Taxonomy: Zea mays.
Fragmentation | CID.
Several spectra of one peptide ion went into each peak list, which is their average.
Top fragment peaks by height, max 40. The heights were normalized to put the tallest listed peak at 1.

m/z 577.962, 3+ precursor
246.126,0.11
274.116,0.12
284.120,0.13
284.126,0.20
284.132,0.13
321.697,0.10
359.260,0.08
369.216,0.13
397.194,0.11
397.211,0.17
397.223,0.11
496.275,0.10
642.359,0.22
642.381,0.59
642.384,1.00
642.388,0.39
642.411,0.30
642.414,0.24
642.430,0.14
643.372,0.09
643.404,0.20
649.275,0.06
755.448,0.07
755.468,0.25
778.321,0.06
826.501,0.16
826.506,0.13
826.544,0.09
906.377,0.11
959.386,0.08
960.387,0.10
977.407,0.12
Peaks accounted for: 359.260 is y3 +LVK, 642.381 is y6 +PAD, 321.697 is y6++, 755.468 is y7 +L, 826.501 is y8 +A, 274.116 is b2 +SW, 649.275 is b5 +NFN, 778.321 is b6 +E, 906.377 is b7 +Q, 977.407 is b8 +A, 959.386 is b8-H2O, 960.387 is b8-NH3, 246.126 is a2, 284.126 is internal PAD, 397.211 is internal LPAD, 496.275 is internal PADLV
Possible peptides:
1. SWNFNEQALPADLVK (0.99)
Modified residues: none | Elemental formula: C79H118N20O24 | Matched intensity: 41% | Stretches of unproven order: S1-W2, N3-N5, P10-D12, L13-K15